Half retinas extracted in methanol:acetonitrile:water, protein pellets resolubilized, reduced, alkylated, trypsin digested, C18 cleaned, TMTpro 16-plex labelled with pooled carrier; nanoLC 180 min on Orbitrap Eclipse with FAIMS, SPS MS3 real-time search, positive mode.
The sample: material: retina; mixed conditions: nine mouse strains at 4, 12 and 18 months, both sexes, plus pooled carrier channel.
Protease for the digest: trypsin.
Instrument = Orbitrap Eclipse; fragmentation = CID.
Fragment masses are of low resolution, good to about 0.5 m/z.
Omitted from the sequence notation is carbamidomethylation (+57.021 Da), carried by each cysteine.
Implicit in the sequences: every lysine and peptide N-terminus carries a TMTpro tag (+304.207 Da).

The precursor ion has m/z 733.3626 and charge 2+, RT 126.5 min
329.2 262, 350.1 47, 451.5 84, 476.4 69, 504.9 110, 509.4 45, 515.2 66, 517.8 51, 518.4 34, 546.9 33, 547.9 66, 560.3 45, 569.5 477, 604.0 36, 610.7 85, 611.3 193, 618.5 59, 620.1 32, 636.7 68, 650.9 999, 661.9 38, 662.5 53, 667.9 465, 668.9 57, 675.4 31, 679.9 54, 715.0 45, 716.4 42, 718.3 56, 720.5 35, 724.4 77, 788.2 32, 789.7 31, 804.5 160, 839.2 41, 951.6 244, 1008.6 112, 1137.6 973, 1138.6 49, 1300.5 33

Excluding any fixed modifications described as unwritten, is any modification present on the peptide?
No modification to report.

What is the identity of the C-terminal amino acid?
Phenylalanine, written F.

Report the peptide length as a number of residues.
It has 9 residues.

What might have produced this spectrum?
LEQEFGEYF 0.99

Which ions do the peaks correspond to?
329.2 (y2), 515.2 (y4), 675.4 (b3), 724.4 (precursor-18^2), 804.5 (b4), 951.6 (b5), 1008.6 (b6), 1137.6 (b7), 1138.6 (b7 M+1)

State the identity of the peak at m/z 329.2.
m/z: 329.2 | Ion: y2 | Description: the last 2 residues (YF), charge 1+

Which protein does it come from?
Disks large homolog 2 (Dlg2, Q91XM9), residues 808 to 816 (not unique: other genes encoding it, 1).

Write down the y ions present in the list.
y2 and y4.

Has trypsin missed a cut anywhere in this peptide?
No missed cleavages.